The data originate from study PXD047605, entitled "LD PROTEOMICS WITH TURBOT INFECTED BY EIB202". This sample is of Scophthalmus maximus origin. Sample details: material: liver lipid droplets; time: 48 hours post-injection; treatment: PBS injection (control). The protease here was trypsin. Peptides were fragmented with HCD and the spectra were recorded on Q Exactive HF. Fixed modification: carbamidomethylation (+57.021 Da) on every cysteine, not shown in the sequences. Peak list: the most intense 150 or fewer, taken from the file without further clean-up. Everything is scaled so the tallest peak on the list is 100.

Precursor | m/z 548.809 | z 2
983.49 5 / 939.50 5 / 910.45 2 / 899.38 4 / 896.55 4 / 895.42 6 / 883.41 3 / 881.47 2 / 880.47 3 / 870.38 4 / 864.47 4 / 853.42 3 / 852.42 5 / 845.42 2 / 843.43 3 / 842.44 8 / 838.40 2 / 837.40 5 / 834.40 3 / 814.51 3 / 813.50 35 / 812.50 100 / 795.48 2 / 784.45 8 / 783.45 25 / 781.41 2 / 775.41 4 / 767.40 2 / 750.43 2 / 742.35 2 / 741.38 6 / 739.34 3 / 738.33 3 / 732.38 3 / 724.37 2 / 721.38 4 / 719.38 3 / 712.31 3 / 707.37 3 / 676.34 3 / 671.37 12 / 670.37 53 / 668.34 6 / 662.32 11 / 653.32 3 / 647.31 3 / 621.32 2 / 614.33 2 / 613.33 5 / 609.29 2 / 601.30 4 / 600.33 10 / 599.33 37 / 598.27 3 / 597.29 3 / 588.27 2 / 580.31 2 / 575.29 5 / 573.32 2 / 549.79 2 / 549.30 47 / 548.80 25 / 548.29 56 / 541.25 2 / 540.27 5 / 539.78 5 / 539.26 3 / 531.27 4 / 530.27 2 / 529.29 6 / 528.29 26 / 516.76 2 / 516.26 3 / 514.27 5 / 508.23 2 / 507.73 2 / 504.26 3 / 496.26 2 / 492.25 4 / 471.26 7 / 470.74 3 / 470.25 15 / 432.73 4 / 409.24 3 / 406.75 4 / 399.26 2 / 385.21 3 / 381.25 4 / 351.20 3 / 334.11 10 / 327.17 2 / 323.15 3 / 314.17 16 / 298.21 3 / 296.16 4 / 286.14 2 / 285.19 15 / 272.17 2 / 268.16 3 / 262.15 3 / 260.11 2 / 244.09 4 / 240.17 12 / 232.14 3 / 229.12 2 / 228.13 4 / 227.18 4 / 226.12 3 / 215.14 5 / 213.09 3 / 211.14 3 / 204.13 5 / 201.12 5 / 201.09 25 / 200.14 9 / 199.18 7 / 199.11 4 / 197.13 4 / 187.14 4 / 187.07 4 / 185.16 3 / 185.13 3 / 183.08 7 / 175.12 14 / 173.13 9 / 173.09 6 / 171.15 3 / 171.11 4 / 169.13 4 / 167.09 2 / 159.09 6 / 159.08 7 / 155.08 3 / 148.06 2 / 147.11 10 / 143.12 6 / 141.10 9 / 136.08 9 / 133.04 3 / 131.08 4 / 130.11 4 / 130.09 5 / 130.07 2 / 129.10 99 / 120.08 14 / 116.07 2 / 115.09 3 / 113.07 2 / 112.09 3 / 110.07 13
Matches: {"EALLAAGPQAR": 0.99}
Modifications: none
Theoretical neutral mass: 1095.6037 Da
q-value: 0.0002
Matched peaks: 175.12 (y(1)+) | 471.26 (y(4)+) | 528.29 (y(5)+) | 599.33 (y(6)+) | 670.37 (y(7)+) | 783.45 (y(8)+) | 201.09 (b(2)+) | 314.17 (b(3)+) | 183.08 (b(2)-H2O+) | 296.16 (b(3)-H2O+) | 409.24 (b(4)-H2O+) | 173.09 (a(2)+) | 226.12 (AGP internal) | 298.21 (ALL internal) | 112.09 (imm R-NH3) | 529.29 (y(5)+ 13C) | 600.33 (y(6)+ 13C) | 671.37 (y(7)+ 13C) | 784.45 (y(8)+ 13C)